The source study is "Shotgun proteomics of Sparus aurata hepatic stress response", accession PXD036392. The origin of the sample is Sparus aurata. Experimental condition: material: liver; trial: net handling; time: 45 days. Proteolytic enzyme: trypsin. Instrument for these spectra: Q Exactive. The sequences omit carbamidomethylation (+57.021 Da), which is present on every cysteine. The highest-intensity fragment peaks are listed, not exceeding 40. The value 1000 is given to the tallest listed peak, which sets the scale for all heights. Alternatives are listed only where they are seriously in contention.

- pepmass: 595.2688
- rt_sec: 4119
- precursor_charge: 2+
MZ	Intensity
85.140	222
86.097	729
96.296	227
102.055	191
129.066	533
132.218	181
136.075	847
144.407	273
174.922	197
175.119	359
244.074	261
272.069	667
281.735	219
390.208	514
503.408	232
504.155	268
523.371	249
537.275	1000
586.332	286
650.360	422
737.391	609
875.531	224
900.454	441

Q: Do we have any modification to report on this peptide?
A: No, there is none to report.

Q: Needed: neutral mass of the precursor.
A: 1188.523 Da, the result of (m/z minus 1.00728) times 2.

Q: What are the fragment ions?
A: 175.119 (y1+); 390.208 (y3+); 537.275 (y4+); 650.360 (y5+); 737.391 (y6+); 900.454 (y7+); 272.069 (b2-H2O+); 102.055 (a1+); 86.097 (immonium L/I); 136.075 (immonium Y)

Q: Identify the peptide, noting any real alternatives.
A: ECYSLFTNR
Confidence: almost certain

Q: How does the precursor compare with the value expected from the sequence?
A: Error in ppm: -0.3 (calculated m/z 595.2690).

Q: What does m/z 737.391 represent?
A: At m/z 737.391 the ion is y6+, which denotes the last 6 residues (SLFTNR), charge 1+.

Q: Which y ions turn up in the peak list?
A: y1, y3, y4, y5, y6 and y7.